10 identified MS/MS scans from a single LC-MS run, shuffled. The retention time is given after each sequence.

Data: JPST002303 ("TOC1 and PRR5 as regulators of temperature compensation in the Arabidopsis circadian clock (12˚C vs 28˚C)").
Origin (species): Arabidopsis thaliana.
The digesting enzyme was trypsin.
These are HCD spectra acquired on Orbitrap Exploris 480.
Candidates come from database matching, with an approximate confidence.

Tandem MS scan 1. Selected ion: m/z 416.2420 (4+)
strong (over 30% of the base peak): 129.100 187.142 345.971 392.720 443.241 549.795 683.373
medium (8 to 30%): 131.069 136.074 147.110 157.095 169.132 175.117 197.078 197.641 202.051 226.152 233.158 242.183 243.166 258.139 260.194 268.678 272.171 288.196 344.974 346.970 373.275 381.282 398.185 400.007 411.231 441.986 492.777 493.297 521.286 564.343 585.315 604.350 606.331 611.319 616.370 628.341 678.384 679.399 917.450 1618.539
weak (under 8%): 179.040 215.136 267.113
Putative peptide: APKPVAGGVTGVAERPR (confident)
Fragment matches:
ion	m/z
y1	175.117
y2	272.171
y7++	392.720
y8++	443.241
y9++	492.777
y10++	521.286
y11++	549.795
b6	564.343
y12++	585.315
y5-NH3	611.319
y5	628.341
b8	678.384
y14++	683.373
tR = 26.1 min

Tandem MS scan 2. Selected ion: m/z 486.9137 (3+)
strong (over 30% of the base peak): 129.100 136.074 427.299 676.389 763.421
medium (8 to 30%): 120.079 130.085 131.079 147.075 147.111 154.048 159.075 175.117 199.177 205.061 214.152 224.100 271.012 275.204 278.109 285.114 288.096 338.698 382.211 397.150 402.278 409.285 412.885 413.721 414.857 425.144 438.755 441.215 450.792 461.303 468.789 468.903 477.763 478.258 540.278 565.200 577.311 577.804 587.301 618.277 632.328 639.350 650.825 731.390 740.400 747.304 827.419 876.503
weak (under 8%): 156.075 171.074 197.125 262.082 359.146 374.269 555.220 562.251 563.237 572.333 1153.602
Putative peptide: ASM[+15.9949]GGYISSQSVKK (confident)
Fragment matches:
ion	m/z
y1-H2O	129.100
y1-NH3	130.085
a2	131.079
immonium Y	136.074
y1	147.111
b2	159.075
int M[+15.9949]G	205.061
int M[+15.9949]GG	262.082
y2	275.204
a3	278.109
b3-H2O	288.096
y6++	338.698
y3	374.269
y7++	382.211
int M[+15.9949]GGY	425.144
y8++	438.755
y4	461.303
y10-NH3++	540.278
b6-H2O	565.200
y5-NH3	572.333
y11++	577.311
y12++	650.825
y6	676.389
y7	763.421
y8	876.503
y11	1153.602
tR = 14.4 min

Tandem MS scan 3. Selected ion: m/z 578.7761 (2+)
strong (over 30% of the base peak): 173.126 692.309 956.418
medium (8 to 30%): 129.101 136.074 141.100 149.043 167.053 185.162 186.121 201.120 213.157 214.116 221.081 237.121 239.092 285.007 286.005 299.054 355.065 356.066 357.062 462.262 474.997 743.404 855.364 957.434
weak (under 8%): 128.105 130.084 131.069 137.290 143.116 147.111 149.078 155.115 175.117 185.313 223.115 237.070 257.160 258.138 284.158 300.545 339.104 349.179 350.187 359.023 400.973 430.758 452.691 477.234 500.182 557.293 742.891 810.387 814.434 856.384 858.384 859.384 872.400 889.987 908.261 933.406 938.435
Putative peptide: TVTYDDLSSR (confident)
Fragment matches:
ion	m/z
immonium Y	136.074
a2	173.126
y1	175.117
b2	201.120
b3-H2O	284.158
y3	349.179
y4	462.262
y6	692.309
y7	855.364
y8	956.418
tR = 30.5 min

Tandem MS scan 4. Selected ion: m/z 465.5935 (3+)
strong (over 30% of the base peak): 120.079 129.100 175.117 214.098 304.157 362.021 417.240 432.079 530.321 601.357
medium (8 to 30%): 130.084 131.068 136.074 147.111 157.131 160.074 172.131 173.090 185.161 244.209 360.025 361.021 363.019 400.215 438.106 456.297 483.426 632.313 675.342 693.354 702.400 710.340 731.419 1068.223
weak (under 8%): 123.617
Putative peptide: SKKDFSTAILER (confident)
Fragment matches:
ion	m/z
immonium F	120.079
int TA	173.090
y1	175.117
y2	304.157
y3-NH3	400.215
y3	417.240
y4	530.321
y5	601.357
b6-H2O	675.342
b6	693.354
y6	702.400
tR = 34.9 min

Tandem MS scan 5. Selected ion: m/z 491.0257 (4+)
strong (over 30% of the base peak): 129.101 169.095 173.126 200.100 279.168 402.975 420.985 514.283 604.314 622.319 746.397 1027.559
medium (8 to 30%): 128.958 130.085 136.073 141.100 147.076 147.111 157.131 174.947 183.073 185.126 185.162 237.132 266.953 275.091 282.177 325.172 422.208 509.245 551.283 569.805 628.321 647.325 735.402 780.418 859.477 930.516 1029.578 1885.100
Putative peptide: VHNASLIAQPALVENEKK (confident)
Fragment matches:
ion	m/z
y1-H2O	129.101
y1-NH3	130.085
int PA-CO	141.100
y1	147.111
int IA-CO	157.131
int PA	169.095
int IA	185.126
int AQ	200.100
b2	237.132
int PAL	282.177
b4	422.208
b5	509.245
y9++	514.283
y10-NH3++	569.805
b6-H2O	604.314
b6	622.319
y5	647.325
b7	735.402
y6	746.397
y7	859.477
y8	930.516
y9	1027.559
tR = 39.4 min

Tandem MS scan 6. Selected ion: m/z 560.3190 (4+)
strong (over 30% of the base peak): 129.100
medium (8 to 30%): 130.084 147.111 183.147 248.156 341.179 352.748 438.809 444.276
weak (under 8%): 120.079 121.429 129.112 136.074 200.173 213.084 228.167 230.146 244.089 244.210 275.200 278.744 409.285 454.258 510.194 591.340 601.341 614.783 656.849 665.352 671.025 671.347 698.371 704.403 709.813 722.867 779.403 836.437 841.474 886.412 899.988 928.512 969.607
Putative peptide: KVPDKLLDQSSVSHLFPVTK (confident)
Fragment matches:
ion	m/z
immonium F	120.079
y1-H2O	129.100
y1-NH3	130.084
y1	147.111
a2	200.173
b2	228.167
y2-H2O	230.146
y2	248.156
int PDK	341.179
y4	444.276
int PDKL	454.258
y5	591.340
y12++	665.352
y18+++	671.025
y13++	722.867
y14++	779.403
y7	841.474
y16++	899.988
y8	928.512
tR = 69.9 min

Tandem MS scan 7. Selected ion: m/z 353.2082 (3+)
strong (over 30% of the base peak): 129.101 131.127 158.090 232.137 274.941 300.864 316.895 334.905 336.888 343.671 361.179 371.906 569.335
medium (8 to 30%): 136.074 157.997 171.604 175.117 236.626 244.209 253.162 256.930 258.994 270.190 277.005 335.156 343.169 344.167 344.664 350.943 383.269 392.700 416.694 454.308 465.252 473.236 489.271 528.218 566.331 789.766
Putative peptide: LRIADKEGR (confident)
Fragment matches:
ion	m/z
y1-NH3	158.090
y1	175.117
y2	232.137
y4-NH3++	236.626
b2-NH3	253.162
b2	270.190
y3-H2O	343.169
y3	361.179
b3	383.269
b4	454.308
y4	489.271
b5	569.335
tR = 6.2 min

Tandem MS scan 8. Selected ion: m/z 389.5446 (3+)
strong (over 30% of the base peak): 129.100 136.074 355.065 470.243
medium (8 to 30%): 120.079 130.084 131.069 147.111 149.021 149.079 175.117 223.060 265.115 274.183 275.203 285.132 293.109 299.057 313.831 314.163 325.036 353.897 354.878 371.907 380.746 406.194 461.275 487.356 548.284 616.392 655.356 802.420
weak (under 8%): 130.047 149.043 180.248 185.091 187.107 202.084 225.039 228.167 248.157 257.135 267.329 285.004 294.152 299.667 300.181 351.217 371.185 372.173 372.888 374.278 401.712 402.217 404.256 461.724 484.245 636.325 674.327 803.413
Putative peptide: AGVHFGHGTRK (confident)
Fragment matches:
ion	m/z
immonium F	120.079
y1-H2O	129.100
y1-NH3	130.084
y1	147.111
y5++	299.667
y8+++	313.831
y8+++ isotope	314.163
y7++	401.712
y3	404.256
y4	461.275
y8-NH3++	461.724
y8++	470.243
y10++	548.284
y6	655.356
y7	802.420
tR = 6.1 min

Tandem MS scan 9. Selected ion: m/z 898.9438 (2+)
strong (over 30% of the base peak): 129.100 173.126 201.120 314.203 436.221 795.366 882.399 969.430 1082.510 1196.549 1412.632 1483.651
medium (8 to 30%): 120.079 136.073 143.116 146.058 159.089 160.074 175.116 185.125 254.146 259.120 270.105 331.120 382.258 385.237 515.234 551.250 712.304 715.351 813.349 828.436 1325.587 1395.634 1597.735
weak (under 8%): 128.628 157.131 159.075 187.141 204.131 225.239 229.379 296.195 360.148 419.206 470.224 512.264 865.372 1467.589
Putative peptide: SIIASENLSSPFDFNR (confident)
Fragment matches:
ion	m/z
immonium F	120.079
int IA-CO	157.131
int AS	159.075
a2	173.126
y1	175.116
int IA	185.125
b2	201.120
b3-H2O	296.195
b3	314.203
int SEN	331.120
int PFD	360.148
b4	385.237
y3	436.221
y4	551.250
b7	715.351
y6	795.366
b8	828.436
y7-NH3	865.372
y7	882.399
y8	969.430
y9	1082.510
y10	1196.549
y11	1325.587
y12	1412.632
y13	1483.651
tR = 77.0 min

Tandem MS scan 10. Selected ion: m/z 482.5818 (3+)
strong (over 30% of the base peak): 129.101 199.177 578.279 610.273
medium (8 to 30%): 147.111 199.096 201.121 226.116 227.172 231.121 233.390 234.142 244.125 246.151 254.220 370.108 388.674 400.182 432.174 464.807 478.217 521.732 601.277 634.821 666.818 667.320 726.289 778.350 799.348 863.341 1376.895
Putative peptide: IILDKHEDTM[+15.9949]SK (confident)
Fragment matches:
ion	m/z
y1-H2O	129.101
y1	147.111
a2	199.177
b2	227.172
y2	234.142
int DK	244.125
y7++	432.174
y10-CH4SO++	578.279
y10-H2O++	601.277
y10++	610.273
y11-CH4SO++	634.821
y11++	666.818
y11++ isotope	667.320
y6	726.289
y7-CH4SO	799.348
y7	863.341
tR = 12.6 min